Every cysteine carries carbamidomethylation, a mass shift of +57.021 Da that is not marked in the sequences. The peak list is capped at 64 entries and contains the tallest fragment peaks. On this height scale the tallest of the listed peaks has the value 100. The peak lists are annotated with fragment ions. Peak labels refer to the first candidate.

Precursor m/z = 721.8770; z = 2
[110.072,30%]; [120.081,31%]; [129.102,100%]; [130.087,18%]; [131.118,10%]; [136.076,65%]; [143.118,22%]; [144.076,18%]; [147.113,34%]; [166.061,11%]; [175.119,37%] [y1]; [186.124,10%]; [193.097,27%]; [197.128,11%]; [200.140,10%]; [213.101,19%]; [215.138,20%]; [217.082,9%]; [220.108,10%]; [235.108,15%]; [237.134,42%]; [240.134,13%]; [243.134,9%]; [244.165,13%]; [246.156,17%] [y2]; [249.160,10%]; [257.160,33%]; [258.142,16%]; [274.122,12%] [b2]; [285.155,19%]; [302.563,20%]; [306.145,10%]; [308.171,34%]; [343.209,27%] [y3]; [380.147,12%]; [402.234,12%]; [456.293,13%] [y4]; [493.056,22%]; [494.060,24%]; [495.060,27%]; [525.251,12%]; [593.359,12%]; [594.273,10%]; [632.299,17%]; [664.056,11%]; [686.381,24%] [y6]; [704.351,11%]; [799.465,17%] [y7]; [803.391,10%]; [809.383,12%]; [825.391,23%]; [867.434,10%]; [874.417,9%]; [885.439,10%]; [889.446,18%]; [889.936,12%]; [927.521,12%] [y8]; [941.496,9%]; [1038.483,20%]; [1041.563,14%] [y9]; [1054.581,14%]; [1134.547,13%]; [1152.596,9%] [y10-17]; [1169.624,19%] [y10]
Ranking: {"ICQNQLTELPAR": "99%"}
PTMs: only the fixed ones | Chemical formula: C60H103N19O20S | Precursor mass error: +3.3 ppm | Matched intensity: 16% | Backbone bonds with an ion: 9 of 11 | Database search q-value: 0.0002 | Source protein: Uncharacterized protein (GEV33_013025, A0A8J6L7N4) | Protein's organism: Tenebrio molitor | Order not shown by the fragments: I1-C2, T7-E8

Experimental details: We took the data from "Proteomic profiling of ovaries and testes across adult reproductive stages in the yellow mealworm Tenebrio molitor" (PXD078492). The sample comes from Tenebrio molitor. The protease here was trypsin. The instrument was Q Exactive HF, and the fragmentation method was HCD.